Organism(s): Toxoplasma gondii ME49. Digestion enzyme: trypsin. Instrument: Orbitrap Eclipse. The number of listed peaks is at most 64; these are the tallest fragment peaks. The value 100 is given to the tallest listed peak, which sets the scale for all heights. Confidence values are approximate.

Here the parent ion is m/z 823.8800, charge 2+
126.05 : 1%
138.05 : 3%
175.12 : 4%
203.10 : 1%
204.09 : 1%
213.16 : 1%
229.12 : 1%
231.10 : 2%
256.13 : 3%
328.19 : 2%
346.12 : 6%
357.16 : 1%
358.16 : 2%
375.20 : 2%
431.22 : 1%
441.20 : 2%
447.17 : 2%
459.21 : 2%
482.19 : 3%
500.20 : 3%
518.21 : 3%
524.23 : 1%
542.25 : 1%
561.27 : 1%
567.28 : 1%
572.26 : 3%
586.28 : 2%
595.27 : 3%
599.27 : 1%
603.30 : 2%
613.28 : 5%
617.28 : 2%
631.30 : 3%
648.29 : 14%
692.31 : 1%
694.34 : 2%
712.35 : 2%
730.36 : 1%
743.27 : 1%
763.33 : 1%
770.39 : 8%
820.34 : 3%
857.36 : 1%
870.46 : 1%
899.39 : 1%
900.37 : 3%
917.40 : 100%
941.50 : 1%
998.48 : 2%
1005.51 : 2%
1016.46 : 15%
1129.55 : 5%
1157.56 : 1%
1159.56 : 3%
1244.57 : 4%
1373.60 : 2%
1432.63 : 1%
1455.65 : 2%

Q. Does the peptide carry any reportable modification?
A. None.

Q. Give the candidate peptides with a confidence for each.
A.
1) ATTEDLVPGDSGEAER (confidence 0.99)

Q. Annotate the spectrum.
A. y1 (175.12) | TT internal (203.10) | LV internal (213.16) | DL internal (229.12) | TE internal (231.10) | b3-18 (256.13) | DLV internal (328.19) | TED internal (346.12) | EDL internal (358.16) | y3 (375.20) | TTED internal (447.17) | y9^2+ (459.21) | b5-18 (500.20) | b5 (518.21) | y5 (561.27) | a6 (603.30) | b6-18 (613.28) | b6 (631.30) | y6 (648.29) | b7-18 (712.35) | b7 (730.36) | y7 (763.33) | y8 (820.34) | y9-18 (899.39) | y9-17 (900.37) | y9 (917.40) | y10 (1016.46) | y11 (1129.55) | y12 (1244.57) | y13 (1373.60)

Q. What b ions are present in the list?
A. b5, b6 and b7.

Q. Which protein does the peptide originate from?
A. NLI interacting factor family phosphatase (TGME49_202550, S8F348), residues 289 to 304.

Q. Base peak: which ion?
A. The ion at m/z 917.40 is y9, corresponding to the last 9 residues (PGDSGEAER), charge 1+.

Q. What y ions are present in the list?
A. y1, y3, y5, y6, y7, y8, y9, y10, y11, y12 and y13.